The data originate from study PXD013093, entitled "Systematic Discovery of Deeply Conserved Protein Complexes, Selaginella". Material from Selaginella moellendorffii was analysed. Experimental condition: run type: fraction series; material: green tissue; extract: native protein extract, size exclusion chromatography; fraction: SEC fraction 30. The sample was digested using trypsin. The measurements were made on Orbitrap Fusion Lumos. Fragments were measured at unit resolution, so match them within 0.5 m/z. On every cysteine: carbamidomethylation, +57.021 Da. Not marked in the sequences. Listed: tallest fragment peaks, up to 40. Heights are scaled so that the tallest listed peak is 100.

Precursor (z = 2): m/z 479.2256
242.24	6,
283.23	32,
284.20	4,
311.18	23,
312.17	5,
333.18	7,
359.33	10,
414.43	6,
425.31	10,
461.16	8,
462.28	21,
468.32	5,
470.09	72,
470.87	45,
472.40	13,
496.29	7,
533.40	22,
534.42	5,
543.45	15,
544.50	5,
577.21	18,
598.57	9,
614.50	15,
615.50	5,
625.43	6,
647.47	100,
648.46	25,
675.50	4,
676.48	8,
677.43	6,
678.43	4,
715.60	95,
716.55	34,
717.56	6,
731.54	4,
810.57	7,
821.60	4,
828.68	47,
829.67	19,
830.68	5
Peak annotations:
ion	m/z
y(3)	333.18
y(4)	462.28
y(5)	533.40
y(6)	647.47
y(7)	810.57
b(2)	311.18
b(3)	425.31
b(4)	496.29
b(5)	625.43
a(2)	283.23
a(4)	468.32
precursor-H2O++	470.09
y(5) M+1	534.42
y(6) M+1	648.46
Interpretation: FYNAESAR
ID confidence: 0.99
Modified residues: none; Intensity explained: 46%; Cleavages seen: 5 of 7; Order not fixed by the main ion series: S6-R8